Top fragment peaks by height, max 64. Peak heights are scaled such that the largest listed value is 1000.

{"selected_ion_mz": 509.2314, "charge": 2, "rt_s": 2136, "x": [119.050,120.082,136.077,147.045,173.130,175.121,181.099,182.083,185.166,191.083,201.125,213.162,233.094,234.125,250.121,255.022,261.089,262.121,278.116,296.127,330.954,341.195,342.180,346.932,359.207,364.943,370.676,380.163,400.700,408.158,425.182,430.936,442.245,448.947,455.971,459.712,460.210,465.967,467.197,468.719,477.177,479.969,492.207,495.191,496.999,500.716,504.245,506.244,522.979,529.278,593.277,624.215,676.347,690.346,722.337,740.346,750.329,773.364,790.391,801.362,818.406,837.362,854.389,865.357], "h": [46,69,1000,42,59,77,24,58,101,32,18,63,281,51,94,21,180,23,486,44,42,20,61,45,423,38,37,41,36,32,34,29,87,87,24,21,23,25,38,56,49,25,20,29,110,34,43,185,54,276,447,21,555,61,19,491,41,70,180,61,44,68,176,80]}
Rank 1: YNFSM(+15.99)PSR
ID confidence: secure, 99%
Monoisotopic mass: 1016.4386 Da
Share of listed intensity explained: 72%
Backbone bonds with an ion: 6 of 7
Protein match: T-box transcription factor TBX22 (TBX22, Q9Y458)
Residues: 477-484
Measured neutral mass: 1016.448 Da
Assignments:
120.082  imm F
136.077  imm Y
175.121  y1
234.125  NF-CO internal
250.121  a2
261.089  b2-NH3
262.121  NF internal
278.116  b2
341.195  y3-H2O
342.180  y3-NH3
359.207  y3
370.676  y6^2+
408.158  b3-NH3
425.182  b3
442.245  y4-CH4SO
495.191  b4-NH3
500.716  prec-NH3^2+
506.244  y4
529.278  y5-CH4SO
593.277  y5
676.347  y6-CH4SO
722.337  y6-H2O
740.346  y6
790.391  y7-CH4SO
837.362  y7-NH3
854.389  y7

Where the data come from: The sample was taken from Homo sapiens. Proteins were cut into peptides with trypsin. Dissociation method: HCD.